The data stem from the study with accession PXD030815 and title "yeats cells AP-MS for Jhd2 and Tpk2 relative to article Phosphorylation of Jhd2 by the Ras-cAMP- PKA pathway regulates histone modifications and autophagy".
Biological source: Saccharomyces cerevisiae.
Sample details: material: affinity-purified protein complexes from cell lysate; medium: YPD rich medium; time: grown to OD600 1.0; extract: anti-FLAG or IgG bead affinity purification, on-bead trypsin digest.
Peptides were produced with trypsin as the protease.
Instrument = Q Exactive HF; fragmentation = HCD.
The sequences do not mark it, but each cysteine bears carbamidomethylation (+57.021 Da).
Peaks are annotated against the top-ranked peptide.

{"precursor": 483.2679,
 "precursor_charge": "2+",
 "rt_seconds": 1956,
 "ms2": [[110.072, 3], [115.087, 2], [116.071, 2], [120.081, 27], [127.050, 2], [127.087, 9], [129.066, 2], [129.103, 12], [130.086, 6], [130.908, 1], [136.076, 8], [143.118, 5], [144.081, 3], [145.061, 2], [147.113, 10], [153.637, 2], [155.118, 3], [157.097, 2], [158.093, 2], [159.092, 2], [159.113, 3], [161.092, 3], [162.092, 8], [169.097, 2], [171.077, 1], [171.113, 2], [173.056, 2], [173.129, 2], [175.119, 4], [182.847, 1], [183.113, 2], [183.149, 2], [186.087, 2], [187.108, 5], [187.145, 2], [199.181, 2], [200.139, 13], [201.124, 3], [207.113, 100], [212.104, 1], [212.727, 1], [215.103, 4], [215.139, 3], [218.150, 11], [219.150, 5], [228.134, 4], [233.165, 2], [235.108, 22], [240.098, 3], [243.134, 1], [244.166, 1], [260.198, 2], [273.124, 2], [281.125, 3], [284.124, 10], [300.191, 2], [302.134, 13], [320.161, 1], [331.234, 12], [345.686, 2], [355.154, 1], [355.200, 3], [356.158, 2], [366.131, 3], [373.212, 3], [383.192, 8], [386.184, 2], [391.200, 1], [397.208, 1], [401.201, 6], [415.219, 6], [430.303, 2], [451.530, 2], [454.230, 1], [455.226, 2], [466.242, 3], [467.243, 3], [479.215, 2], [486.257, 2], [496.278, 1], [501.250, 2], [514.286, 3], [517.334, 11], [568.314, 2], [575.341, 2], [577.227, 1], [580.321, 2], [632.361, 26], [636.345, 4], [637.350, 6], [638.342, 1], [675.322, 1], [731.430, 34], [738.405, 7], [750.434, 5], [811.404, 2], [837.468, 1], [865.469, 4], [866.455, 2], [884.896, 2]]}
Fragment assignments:
imm F 120.081
y1-18 129.103
y1-17 130.086
y1 147.113
internal SV-28 159.113
internal SV-18 169.097
internal SV 187.108
y2-18 200.139
y2-17 201.124
a2 207.113
internal VD 215.103
y2 218.150
b2 235.108
internal VDS-18 284.124
internal SVI 300.191
internal VDS 302.134
y3 331.234
internal VDSV 401.201
internal DSVI 415.219
y4 430.303
y5 517.334
y6 632.361
y7 731.430
Candidate: SFVDSVIAK, 99%
Modified residues: none
Matched intensity: 63%
Bond coverage: 7 of 8
Species: Saccharomyces cerevisiae
Precursor neutral mass: 964.521 Da
Peptide ends: one end was not made by the enzyme